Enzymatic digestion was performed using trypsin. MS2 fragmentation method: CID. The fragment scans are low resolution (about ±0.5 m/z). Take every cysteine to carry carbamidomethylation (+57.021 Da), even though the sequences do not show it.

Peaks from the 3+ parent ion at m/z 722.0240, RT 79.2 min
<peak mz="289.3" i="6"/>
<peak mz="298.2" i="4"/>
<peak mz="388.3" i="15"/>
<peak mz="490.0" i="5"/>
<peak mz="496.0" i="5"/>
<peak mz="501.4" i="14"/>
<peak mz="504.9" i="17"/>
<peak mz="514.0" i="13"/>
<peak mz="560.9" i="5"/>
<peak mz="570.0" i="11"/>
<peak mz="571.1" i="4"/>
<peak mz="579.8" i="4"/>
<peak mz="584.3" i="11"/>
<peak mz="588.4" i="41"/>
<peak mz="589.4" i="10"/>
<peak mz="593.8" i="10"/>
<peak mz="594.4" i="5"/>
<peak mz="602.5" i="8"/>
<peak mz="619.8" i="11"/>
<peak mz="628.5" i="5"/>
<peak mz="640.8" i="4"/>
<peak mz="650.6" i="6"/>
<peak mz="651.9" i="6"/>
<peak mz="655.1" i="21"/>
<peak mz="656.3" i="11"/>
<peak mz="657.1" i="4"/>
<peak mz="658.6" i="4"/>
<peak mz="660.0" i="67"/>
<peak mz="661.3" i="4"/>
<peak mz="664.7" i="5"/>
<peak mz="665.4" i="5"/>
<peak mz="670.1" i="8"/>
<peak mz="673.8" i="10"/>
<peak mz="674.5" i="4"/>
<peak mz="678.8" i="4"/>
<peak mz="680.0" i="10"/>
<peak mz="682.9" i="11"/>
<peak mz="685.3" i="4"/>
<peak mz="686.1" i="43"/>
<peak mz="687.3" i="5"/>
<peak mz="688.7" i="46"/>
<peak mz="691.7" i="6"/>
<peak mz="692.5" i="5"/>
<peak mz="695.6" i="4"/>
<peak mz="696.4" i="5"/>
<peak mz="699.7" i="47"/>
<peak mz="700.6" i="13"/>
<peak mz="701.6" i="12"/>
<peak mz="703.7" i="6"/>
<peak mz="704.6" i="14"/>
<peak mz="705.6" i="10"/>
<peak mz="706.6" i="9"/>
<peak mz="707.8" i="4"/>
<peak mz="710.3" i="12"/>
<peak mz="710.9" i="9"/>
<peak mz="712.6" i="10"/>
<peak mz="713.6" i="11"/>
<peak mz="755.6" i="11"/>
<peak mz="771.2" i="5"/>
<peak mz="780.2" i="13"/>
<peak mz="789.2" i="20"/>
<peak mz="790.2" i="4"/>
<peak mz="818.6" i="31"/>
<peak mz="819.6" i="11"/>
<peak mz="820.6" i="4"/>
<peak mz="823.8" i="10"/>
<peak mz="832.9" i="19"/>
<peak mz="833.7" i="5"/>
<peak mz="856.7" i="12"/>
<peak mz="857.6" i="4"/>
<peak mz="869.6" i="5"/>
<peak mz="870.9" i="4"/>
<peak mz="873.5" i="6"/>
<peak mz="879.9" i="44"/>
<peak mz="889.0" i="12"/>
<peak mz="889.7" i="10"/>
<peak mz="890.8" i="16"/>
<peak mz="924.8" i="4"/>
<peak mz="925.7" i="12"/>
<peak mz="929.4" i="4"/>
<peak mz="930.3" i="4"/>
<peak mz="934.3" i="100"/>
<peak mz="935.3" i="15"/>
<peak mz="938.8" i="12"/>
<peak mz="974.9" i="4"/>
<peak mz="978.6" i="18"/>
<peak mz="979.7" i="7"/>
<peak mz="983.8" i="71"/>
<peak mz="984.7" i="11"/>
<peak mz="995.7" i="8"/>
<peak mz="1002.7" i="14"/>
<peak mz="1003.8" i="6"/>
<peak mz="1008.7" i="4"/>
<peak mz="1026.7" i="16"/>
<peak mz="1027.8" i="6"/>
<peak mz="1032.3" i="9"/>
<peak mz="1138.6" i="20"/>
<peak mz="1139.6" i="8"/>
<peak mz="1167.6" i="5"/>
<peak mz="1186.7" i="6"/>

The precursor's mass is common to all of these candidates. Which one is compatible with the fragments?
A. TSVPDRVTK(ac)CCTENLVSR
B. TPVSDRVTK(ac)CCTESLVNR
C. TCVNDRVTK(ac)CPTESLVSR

B; TPVSDRVTK(ac)CCTESLVNR.

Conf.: 90%
Ions assigned: {"289.3": "y2", "388.3": "y3", "501.4": "y4", "588.4": "y5", "818.6": "y7", "978.6": "y8", "1138.6": "y9", "570.0": "y9^2+", "655.1": "y10^2+", "890.8": "y14^2+", "934.3": "y15^2+", "983.8": "y16^2+", "1032.3": "y17^2+", "688.7": "y17^3+", "298.2": "b3", "856.7": "b8", "1026.7": "b9", "514.0": "b9^2+", "1186.7": "b10", "673.8": "b11^2+", "789.2": "b13^2+", "889.0": "b15^2+", "938.8": "b16^2+", "995.7": "b17^2+", "1008.7": "b9-18", "504.9": "b9-18^2+", "780.2": "b13-18^2+", "879.9": "b15-18^2+", "589.4": "y5 M+1", "819.6": "y7 M+1", "857.6": "b8 M+1", "979.7": "y8 M+1", "1027.8": "b9 M+1", "1139.6": "y9 M+1"}